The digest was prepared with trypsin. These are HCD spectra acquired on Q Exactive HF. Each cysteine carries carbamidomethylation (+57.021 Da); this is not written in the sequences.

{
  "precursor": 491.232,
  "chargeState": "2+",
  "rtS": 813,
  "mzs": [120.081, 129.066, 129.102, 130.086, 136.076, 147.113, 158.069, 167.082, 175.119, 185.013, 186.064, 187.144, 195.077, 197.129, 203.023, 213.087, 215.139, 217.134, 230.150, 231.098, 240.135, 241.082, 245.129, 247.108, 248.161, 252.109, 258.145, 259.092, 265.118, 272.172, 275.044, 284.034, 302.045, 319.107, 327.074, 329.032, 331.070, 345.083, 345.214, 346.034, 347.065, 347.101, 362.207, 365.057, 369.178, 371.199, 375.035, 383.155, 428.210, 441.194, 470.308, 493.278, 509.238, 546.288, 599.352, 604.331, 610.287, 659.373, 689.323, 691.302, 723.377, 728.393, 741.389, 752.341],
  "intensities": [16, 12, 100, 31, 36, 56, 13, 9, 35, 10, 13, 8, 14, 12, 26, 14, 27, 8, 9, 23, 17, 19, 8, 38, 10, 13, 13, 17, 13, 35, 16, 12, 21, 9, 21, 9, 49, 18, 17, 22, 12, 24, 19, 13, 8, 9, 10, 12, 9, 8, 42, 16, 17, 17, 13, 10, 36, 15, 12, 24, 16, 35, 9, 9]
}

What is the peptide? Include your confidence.
EELTM(ox)SQK
Conf.: 99%

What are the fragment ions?
147.113 y1+, 362.207 y3+, 509.238 y4+, 610.287 y5+, 723.377 y6+, 259.092 b2+, 129.102 y1-H2O+, 130.086 y1-NH3+, 258.145 y2-NH3+, 546.288 y5-CH4SO+, 659.373 y6-CH4SO+, 241.082 b2-H2O+, 231.098 a2+

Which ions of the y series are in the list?
y1, y3, y4, y5 and y6.

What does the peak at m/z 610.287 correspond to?
The ion observed at m/z 610.287 is y5+. It represents the last 5 residues (TMSQK), charge 1+.

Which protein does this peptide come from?
Deoxycytidine kinase (DCK, P27707), residues 69 to 76.